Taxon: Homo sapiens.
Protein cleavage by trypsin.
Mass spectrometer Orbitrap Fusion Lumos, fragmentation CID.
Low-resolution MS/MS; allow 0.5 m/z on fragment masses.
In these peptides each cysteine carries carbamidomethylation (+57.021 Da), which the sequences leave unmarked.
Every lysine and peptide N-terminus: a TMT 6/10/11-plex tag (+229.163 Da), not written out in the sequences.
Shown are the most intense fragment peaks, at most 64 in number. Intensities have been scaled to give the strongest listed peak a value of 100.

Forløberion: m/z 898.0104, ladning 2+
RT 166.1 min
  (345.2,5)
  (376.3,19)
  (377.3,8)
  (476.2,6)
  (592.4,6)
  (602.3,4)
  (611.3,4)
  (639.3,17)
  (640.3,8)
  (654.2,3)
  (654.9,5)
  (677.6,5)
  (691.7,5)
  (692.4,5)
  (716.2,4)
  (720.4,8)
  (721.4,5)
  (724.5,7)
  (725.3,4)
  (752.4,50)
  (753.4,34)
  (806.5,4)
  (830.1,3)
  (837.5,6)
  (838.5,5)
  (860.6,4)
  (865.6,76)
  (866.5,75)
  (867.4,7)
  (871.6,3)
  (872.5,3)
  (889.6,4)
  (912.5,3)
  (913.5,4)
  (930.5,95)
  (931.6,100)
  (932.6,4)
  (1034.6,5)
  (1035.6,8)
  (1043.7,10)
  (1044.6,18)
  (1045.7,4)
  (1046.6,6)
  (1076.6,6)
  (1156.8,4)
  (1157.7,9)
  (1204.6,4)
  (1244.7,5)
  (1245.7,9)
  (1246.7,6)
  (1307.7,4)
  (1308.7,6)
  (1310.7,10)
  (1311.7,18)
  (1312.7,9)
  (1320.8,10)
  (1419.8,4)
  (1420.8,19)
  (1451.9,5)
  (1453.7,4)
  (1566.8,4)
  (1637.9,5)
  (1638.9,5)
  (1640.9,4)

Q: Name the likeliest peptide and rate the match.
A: DMYLIPLGATDK
How sure: 99%
Not ruled out: -

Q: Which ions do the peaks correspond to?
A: 930.5 = y7, 865.6 = b5, 752.4 = b4, 376.3 = y1, 639.3 = b3, 1043.7 = y8, 720.4 = y5, 640.3 = b3 isotope, 724.5 = a4, 592.4 = y3, 476.2 = b2, 837.5 = a5, 345.2 = b1, 1419.8 = b11, 1156.8 = y9, 611.3 = a3, 913.5 = y7-NH3, 912.5 = y7-H2O

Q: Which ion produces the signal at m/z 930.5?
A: Ion y7 is the peak at m/z 930.5: the last 7 residues (PLGATDK), charge 1+.

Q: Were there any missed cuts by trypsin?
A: Missed sites: 0.

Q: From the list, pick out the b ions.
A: b1, b2, b3, b4, b5 and b11.